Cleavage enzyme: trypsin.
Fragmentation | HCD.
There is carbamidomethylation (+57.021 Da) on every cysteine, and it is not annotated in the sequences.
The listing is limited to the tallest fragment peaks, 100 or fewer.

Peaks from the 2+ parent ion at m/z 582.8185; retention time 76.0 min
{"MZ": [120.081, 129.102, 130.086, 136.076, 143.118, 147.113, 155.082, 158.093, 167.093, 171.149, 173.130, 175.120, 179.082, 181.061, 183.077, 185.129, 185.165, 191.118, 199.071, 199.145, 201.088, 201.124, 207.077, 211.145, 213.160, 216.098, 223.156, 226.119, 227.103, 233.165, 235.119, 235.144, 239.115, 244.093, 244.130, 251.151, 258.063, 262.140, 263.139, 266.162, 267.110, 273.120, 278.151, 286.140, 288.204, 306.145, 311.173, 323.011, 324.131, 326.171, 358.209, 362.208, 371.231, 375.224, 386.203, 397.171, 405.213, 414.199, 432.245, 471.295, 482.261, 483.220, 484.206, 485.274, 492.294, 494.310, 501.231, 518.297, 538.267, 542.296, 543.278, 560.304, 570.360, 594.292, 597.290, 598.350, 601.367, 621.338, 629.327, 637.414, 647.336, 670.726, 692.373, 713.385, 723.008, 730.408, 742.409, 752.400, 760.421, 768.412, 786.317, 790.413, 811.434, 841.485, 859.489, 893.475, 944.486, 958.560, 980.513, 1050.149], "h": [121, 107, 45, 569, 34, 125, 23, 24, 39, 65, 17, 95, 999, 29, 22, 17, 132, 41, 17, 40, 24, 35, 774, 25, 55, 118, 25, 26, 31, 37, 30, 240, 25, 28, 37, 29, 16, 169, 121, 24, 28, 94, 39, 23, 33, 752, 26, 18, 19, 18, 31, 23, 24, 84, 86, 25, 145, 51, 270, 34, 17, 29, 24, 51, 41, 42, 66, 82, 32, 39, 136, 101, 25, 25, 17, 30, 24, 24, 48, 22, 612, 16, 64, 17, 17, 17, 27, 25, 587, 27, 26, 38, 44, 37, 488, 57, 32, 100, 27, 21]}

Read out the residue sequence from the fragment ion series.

The 2+ precursor at m/z 582.8185 corresponds to a neutral mass of 1163.622 Da.

Series: y; read from: C-terminus; start: water plus a proton (19.018):
y1 147.113: +128.095 = K
y2 262.140: +115.027 = D
y3 375.224: +113.084 = L/I
y4 432.245: +57.021 = G
y5 560.304: +128.059 = Q
y6 647.336: +87.032 = S
y7 760.421: +113.085 = L/I
y8 859.489: +99.068 = V
y9 958.560: +99.071 = V
Whole peptide (MH+) minus the last y ion: 206.07 = Y with the terminal +43.01

b ladder from the N-terminus, baseline proton = 1.007:
b1 207.077: +206.070 = Y with the terminal +43.01
b2 306.145: +99.068 = V
b3 405.213: +99.068 = V
b4 518.297: +113.084 = L/I
b? 790.413: +272.116 = an unresolved gap
From the last b ion to the whole peptide (MH+, less water): 356.21 = an unresolved gap

Match = [+43.0058]-YVVISQGLDK, mass (calc.) = 1163.619 Da. The masses do not tell L from I, so that choice is not read from the ladders.

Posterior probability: 0.99
Assignments:
m/z 129.10: y1-H2O
m/z 130.09: y1-NH3
m/z 136.08: immonium Y
m/z 147.11: y1
m/z 171.15: int. VV-CO
m/z 173.13: int. IS-CO
m/z 179.08: a1
m/z 185.17: int. VI-CO
m/z 199.15: int. VV
m/z 201.12: int. IS
m/z 207.08: b1
m/z 213.16: int. VI
m/z 216.10: int. SQ
m/z 244.13: y2-H2O
m/z 262.14: y2
m/z 273.12: int. SQG
m/z 278.15: a2
m/z 286.14: int. GLD
m/z 306.15: b2
m/z 375.22: y3
m/z 386.20: int. ISQG
m/z 405.21: b3
m/z 414.20: int. QGLD
m/z 432.25: y4
m/z 518.30: b4
m/z 542.30: y5-H2O
m/z 543.28: y5-NH3
m/z 560.30: y5
m/z 629.33: y6-H2O
m/z 647.34: y6
m/z 742.41: y7-H2O
m/z 760.42: y7
m/z 790.41: b7
m/z 841.49: y8-H2O
m/z 859.49: y8
m/z 958.56: y9